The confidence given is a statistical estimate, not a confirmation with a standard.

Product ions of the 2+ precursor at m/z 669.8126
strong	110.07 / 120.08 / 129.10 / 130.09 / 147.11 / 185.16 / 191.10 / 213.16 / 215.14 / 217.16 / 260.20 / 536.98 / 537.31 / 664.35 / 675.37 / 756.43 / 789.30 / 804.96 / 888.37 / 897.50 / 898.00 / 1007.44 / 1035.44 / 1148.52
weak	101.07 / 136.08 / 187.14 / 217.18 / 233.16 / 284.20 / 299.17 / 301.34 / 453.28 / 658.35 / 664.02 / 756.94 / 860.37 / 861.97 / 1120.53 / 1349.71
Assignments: 191.10 (y2 +TA), 789.30 (b7), 888.37 (b8 +V), 1035.44 (b9 +F), 1148.52 (b10 +L), 860.37 (a8), 1007.44 (a9), 1120.53 (a10), 120.08 (Imm-F)
Suggested sequence: DRDSDEAVFLTA
Reliability: 0.90
Other candidates: none in contention
Formula: C56H87N15O23 | Precursor error: +0.5 ppm | Cleavages seen: 4 of 11 | From protein: Phosphatidylinositol-3-phosphate phosphatase MTMR7 (Mtmr7, Q9Z2C9) | Location: 649-660 | Residues the ladder does not order: D1-A7, T11-A12

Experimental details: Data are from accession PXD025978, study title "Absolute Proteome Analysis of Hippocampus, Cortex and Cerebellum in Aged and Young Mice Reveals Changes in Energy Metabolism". The sample originates from Mus musculus. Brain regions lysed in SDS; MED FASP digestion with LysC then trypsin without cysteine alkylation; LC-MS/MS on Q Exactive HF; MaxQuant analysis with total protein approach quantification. Proteolysis was carried out with trypsin. Acquired on Q Exactive HF with HCD.